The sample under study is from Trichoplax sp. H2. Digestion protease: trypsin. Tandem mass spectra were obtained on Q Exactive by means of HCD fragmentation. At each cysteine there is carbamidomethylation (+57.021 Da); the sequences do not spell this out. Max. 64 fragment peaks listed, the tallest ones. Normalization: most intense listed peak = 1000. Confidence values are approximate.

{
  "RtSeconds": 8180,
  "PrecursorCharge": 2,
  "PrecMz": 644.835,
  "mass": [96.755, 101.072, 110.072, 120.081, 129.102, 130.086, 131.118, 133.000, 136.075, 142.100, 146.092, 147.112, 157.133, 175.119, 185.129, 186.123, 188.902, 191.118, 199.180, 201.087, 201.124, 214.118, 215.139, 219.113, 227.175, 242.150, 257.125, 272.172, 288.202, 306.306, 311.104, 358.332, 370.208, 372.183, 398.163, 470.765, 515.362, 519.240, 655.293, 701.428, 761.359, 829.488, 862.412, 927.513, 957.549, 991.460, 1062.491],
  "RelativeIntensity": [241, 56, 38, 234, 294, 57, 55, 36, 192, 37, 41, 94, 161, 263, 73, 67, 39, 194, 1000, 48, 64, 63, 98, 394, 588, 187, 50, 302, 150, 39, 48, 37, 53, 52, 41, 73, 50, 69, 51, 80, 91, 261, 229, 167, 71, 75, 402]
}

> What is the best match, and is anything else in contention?
LLAETLEEQDK (very high, 99%)

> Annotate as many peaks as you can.
101.072,imm(Q)
129.102,y1-H2O
130.086,y1-NH3
147.112,y1
199.180,a2
227.175,b2
372.183,y3-H2O
519.240,y4
761.359,y6
862.412,y7
991.460,y8
1062.491,y9